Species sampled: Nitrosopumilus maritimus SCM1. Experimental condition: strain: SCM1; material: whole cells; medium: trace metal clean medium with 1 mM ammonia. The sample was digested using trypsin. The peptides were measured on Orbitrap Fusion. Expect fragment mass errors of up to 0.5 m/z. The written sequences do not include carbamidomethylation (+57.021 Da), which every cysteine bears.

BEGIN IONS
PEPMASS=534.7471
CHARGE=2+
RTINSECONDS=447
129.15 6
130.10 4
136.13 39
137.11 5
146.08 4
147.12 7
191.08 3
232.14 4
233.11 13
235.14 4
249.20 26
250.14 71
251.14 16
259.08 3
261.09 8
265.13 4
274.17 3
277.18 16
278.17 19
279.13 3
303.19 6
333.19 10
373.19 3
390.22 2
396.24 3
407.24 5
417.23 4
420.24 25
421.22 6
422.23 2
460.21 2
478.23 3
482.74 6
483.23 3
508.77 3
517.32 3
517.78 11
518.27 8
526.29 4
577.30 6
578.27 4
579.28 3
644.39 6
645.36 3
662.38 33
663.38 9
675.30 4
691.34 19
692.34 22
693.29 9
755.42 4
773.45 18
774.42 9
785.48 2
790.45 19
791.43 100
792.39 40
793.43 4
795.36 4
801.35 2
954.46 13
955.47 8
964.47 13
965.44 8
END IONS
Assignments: 147.12: y1, 333.19: y3, 420.24: y4, 662.38: y6, 791.43: y7, 396.24: y7^2, 954.46: y8, 278.17: b2, 407.24: b3, 129.15: y1-H2O, 644.39: y6-H2O, 773.45: y7-H2O, 261.09: b2-NH3, 390.22: b3-NH3, 518.27: b4-H2O, 250.14: a2, 136.13: imm Y, 421.22: y4+i, 663.38: y6+i, 792.39: y7+i, 955.47: y8+i
Top candidate: NYEEISGEK (0.99)
Elemental formula: C45H69N11O19; Precursor mass error: +2.4 ppm; Explained intensity: 60%; Bonds covered: 6 of 8; Observed mass: 1067.480 Da; Order not fixed by the main ion series: E4-I5, G7-E8